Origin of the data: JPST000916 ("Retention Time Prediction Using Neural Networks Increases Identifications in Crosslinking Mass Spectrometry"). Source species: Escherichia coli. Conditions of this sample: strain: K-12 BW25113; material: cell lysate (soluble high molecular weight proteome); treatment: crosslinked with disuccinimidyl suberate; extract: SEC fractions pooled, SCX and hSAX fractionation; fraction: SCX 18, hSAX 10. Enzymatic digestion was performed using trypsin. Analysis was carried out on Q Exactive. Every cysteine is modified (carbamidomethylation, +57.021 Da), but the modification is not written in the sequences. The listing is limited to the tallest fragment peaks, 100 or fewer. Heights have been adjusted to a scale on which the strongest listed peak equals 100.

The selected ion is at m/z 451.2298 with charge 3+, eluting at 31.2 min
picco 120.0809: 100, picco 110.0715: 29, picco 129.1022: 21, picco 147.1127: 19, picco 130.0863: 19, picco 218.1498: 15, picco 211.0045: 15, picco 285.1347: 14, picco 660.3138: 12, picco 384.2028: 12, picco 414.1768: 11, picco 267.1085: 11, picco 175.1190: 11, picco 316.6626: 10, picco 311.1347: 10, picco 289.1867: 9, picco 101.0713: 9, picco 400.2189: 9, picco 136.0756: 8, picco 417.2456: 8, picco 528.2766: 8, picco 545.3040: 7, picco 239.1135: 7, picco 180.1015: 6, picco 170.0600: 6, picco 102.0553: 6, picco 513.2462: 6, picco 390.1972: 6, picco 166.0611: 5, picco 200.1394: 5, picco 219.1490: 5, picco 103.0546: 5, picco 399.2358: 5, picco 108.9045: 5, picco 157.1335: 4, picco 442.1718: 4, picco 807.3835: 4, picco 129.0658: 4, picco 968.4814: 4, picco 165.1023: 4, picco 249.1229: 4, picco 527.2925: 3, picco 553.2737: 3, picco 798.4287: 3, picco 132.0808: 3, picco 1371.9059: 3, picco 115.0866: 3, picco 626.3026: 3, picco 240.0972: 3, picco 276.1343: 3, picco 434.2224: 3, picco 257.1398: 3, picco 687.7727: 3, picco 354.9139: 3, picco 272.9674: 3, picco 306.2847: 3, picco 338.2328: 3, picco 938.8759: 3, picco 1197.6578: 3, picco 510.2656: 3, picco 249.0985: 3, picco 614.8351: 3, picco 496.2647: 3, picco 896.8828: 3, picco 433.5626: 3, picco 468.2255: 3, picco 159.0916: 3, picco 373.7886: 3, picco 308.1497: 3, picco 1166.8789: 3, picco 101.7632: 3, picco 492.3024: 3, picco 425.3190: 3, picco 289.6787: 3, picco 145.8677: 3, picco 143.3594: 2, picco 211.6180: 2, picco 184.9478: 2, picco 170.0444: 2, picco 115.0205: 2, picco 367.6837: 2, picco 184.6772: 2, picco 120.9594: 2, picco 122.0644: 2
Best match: VFHEFFQQAAK (prob. 0.99)
Modified residues: none
Chemical formula: C65H90N16O16
Error: -3.3 ppm
Matched intensity: 63%
Cleavages seen: 9 of 10
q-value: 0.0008
From protein: Probable diguanylate cyclase DgcE (dgcE, P38097)
Protein's organism: Escherichia coli
Identified fragments:
147.1127 → y1
218.1498 → y2
289.1867 → y3
417.2456 → y4
545.3040 → y5
968.4814 → y8
553.2737 → y9^2
384.2028 → b3
513.2462 → b4
660.3138 → b5
807.3835 → b6
468.2255 → b7^2
129.1022 → y1-H2O
130.0863 → y1-NH3
200.1394 → y2-H2O
399.2358 → y4-H2O
400.2189 → y4-NH3
528.2766 → y5-NH3
219.1490 → a2
239.1135 → internal HE-CO
249.0985 → internal HE-H2O
257.1398 → internal FH-CO
267.1085 → internal HE
276.1343 → internal FQ
285.1347 → internal FH
414.1768 → internal FHE
101.0713 → immonium Q
102.0553 → immonium E
110.0715 → immonium H
120.0809 → immonium F